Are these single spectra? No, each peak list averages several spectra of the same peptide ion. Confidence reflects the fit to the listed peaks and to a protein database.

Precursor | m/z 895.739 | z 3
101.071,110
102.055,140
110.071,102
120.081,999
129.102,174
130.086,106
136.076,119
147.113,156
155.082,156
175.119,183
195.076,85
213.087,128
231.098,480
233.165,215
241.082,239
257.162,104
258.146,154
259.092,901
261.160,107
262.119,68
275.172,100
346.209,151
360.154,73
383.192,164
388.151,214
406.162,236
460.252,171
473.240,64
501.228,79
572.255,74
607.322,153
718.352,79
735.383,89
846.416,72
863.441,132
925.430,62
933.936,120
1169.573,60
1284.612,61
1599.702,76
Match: EEFLADNPGIDAEDANVQQFNAQK and a sodium ion in place of a proton (+21.982 Da), position not fixed by the fragments - fairly confident
Source protein: Acidic protein MsyB (msyB, P25738)
Species: Escherichia coli
Interpreted peaks:
  101.071 immonium Q
  102.055 a1
  120.081 immonium F
  129.102 y1-H2O
  130.086 y1-NH3
  147.113 y1
  155.082 PG internal
  231.098 a2
  233.165 FL-CO internal
  241.082 b2-H2O
  257.162 y2-H2O
  258.146 y2-NH3
  259.092 b2
  261.160 FL internal
  262.119 FN internal
  275.172 y2
  346.209 y3
  388.151 b3-H2O
  406.162 b3
  460.252 y4
  473.240 y8-NH3²⁺
  607.322 y5
  718.352 y6-NH3
  735.383 y6
  846.416 y7-NH3
  863.441 y7
  925.430 y17-NH3²⁺
  933.936 y17²⁺
  1599.702 y14

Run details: Sample: Escherichia coli. MS/MS fragmentation: HCD.